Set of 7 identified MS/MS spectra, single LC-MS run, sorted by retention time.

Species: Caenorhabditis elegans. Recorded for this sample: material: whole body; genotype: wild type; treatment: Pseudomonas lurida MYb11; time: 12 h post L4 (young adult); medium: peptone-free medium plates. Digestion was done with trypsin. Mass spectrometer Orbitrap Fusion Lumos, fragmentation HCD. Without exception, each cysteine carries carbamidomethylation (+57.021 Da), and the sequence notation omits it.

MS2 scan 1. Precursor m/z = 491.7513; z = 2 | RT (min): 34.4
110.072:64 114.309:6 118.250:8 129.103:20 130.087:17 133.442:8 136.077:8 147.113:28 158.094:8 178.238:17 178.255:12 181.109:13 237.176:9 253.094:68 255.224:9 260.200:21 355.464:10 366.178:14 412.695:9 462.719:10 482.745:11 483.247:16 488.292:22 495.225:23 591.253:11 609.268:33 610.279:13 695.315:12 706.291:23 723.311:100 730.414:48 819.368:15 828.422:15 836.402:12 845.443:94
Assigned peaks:
147.113 → y1 +K
260.200 → y2 +L
488.292 → y4 +NN
730.414 → y6 +LE
845.443 → y7 +D
253.094 → b2 +HD
366.178 → b3 +L
495.225 → b4 +E
609.268 → b5 +N
723.311 → b6 +N
836.402 → b7 +L
129.103 → y1-H2O
130.087 → y1-NH3
828.422 → y7-NH3
591.253 → b5-H2O
706.291 → b6-NH3
819.368 → b7-NH3
695.315 → a6
482.745 → precursor-H2O++
483.247 → precursor-NH3++
110.072 → Imm-H
Top hit: HDLENNLK
Est. probability: 0.99
Calculated mass: 981.4880 Da
Bonds covered: 7 of 7
Order not shown by the fragments: none

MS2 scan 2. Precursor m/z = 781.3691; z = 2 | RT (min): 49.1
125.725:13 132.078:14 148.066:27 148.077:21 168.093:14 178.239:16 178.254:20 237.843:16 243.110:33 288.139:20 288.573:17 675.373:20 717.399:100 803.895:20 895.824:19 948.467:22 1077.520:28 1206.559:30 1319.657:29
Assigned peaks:
675.373 → y6
948.467 → y9 +SGE
1077.520 → y10 +E
1206.559 → y11 +E
1319.657 → y12 +L
243.110 → b2 +NQ
Top hit: NQLEESGEQTEAVK
Est. probability: 0.90
Calculated mass: 1560.7267 Da
Bonds covered: 5 of 13
Order not shown by the fragments: N1-Q2, S6-E8, Q9-K14

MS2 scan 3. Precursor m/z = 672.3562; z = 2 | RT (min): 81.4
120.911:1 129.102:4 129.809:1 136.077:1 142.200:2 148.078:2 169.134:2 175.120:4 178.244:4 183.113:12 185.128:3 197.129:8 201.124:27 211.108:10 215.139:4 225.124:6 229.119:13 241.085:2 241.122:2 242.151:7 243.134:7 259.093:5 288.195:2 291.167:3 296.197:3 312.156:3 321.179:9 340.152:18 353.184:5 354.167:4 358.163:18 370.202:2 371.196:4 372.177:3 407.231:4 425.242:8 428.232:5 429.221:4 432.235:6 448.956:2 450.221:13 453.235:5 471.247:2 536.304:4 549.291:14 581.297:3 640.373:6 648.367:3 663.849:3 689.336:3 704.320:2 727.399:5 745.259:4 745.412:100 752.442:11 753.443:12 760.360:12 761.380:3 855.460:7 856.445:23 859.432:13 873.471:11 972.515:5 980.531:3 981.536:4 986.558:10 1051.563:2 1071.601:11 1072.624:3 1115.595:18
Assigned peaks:
321.179 → y3 +SSK
450.221 → y4 +E
549.291 → y5 +V
648.367 → y6 +V
745.412 → y7 +P
873.471 → y8 +Q
986.558 → y9 +L
1115.595 → y10 +E
229.119 → b2 +EV
358.163 → b3 +E
471.247 → b4 +L
129.102 → y1-H2O
727.399 → y7-H2O
855.460 → y8-H2O
856.445 → y8-NH3
428.232 → y8-H2O++
211.108 → b2-H2O
340.152 → b3-H2O
453.235 → b4-H2O
581.297 → b5-H2O
201.124 → a2
663.849 → precursor-NH3++
169.134 → PV-CO internal
197.129 → PV internal
215.139 → EL-CO internal
225.124 → EL-H2O internal
242.151 → LQ internal
243.134 → EL internal
296.197 → PVV internal
353.184 → ELQ-H2O internal
371.196 → ELQ internal
425.242 → PVVE internal
Top hit: EVELQPVVESSK
Est. probability: 0.99
Calculated mass: 1342.6980 Da
Bonds covered: 8 of 11
Order not shown by the fragments: E1-V2, S10-K12

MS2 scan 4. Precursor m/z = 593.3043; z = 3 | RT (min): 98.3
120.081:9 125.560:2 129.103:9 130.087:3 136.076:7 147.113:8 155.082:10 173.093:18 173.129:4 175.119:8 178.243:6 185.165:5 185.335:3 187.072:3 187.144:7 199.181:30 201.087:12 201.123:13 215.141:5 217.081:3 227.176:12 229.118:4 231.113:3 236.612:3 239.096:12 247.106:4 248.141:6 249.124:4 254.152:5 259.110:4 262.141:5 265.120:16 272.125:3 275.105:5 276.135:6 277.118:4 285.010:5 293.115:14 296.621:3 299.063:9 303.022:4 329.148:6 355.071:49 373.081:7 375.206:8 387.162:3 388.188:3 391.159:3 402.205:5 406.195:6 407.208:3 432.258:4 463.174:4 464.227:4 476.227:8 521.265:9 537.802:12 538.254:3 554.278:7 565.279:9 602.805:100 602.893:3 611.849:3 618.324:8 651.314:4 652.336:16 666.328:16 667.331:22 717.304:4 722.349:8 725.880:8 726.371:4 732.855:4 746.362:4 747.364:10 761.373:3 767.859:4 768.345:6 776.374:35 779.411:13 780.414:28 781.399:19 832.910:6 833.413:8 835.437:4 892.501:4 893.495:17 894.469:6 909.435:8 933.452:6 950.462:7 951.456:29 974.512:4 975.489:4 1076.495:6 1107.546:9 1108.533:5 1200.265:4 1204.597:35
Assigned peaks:
147.113 → y1 +K
262.141 → y2 +D
651.314 → y5 +NFQ
722.349 → y6 +A
835.437 → y7 +L
950.462 → y8 +D
732.855 → y13++
776.374 → y14++ +S
832.910 → y15++ +L
227.176 → b2 +LL
129.103 → y1-H2O
130.087 → y1-NH3
767.859 → y14-NH3++
199.181 → a2
120.081 → Imm-F
833.413 → y15++ isotope
Top hit: LLSEGAEKDLANFQDK
Est. probability: 0.90
Calculated mass: 1776.8894 Da
Bonds covered: 9 of 15
Order not shown by the fragments: E4-K8, N12-Q14
Probable co-eluting peptide: AEQFVPGVGFEADREK, charge 3, m/z 593.63; its peaks: b2 201.087, b3 329.148, y3 432.258, y5 618.324, y6 747.364, y8 951.456, y10 1107.546, y11 1204.597

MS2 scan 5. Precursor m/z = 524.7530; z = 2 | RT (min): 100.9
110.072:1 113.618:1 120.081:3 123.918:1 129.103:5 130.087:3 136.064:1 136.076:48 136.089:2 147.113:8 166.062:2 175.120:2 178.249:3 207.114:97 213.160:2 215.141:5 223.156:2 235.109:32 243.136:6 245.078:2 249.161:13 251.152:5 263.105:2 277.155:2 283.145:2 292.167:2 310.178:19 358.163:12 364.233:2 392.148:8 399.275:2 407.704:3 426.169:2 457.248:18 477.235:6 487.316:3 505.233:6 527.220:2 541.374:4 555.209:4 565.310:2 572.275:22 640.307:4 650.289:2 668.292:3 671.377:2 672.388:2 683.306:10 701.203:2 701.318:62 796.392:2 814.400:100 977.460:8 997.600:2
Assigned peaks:
147.113 → y1 +K
310.178 → y2 +Y
457.248 → y3 +F
572.275 → y4 +D
701.318 → y5 +E
814.400 → y6 +I
407.704 → y6++
977.460 → y7 +Y
235.109 → b2 +AY
477.235 → b4 +IE
129.103 → y1-H2O
130.087 → y1-NH3
292.167 → y2-H2O
683.306 → y5-H2O
796.392 → y6-H2O
207.114 → a2
215.141 → IE-CO internal
243.136 → IE internal
245.078 → ED internal
249.161 → YI-CO internal
263.105 → DF internal
277.155 → YI internal
358.163 → IED internal
392.148 → EDF internal
426.169 → DFY internal
505.233 → IEDF internal
555.209 → EDFY internal
120.081 → Imm-F
136.076 → Imm-Y
Top hit: AYIEDFYK
Est. probability: 0.99
Calculated mass: 1047.4913 Da
Bonds covered: 7 of 7
Order not shown by the fragments: none

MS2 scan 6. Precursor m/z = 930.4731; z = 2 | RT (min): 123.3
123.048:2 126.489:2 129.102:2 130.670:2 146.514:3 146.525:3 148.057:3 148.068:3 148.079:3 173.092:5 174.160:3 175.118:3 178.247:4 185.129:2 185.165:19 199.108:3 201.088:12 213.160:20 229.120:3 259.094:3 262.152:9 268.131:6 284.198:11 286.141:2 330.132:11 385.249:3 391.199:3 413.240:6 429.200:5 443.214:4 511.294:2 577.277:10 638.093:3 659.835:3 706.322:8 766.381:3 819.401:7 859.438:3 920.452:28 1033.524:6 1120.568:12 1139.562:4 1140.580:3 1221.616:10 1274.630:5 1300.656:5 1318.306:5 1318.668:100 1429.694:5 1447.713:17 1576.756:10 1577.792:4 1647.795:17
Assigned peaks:
175.118 → y1 +R
262.152 → y2 +S
391.199 → y3 +E
577.277 → y4 +W
706.322 → y5 +E
819.401 → y6 +I
920.452 → y7 +T
1120.568 → y9 +SI
1221.616 → y10 +T
1318.668 → y11 +P
659.835 → y11++
1447.713 → y12 +E
1576.756 → y13 +E
1647.795 → y14 +A
213.160 → b2 +VI
284.198 → b3 +A
413.240 → b4 +E
1300.656 → y11-H2O
1429.694 → y12-H2O
185.165 → a2
385.249 → a4
173.092 → AE-CO internal
185.129 → IA internal
199.108 → PT internal
201.088 → AE internal
259.094 → EE internal
268.131 → PTS-H2O internal
286.141 → PTS internal
330.132 → AEE internal
443.214 → IAEE internal
Top hit: VIAEEPTSITIEWESR
Est. probability: 0.99
Calculated mass: 1858.9313 Da
Bonds covered: 13 of 15
Order not shown by the fragments: V1-I2, S8-I9

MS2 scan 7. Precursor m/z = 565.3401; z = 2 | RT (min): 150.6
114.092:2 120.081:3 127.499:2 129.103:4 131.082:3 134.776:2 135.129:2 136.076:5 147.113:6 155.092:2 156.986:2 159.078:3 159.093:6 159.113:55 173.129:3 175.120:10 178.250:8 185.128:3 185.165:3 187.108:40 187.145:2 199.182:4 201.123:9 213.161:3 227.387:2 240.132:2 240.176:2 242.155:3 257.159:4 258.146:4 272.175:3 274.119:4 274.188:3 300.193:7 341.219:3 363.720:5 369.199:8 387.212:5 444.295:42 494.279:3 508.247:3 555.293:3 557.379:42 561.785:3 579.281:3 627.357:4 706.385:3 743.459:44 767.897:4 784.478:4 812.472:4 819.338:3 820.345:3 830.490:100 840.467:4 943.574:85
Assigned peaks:
175.120 → y1 +R
274.188 → y2 +V
444.295 → y4 +GL
557.379 → y5 +I
743.459 → y6 +W
830.490 → y7 +S
943.574 → y8 +L
187.108 → b2 +SV
300.193 → b3 +L
257.159 → y2-NH3
363.720 → y6-NH3++
555.293 → b5-H2O
159.113 → a2
173.129 → LS-CO internal
185.165 → VL-CO internal
201.123 → LS internal
213.161 → VL internal
274.119 → SW internal
159.093 → Imm-W
Top hit: SVLSWIGLVR
Est. probability: 0.99
Calculated mass: 1128.6655 Da
Bonds covered: 7 of 9
Order not shown by the fragments: S1-V2, G7-L8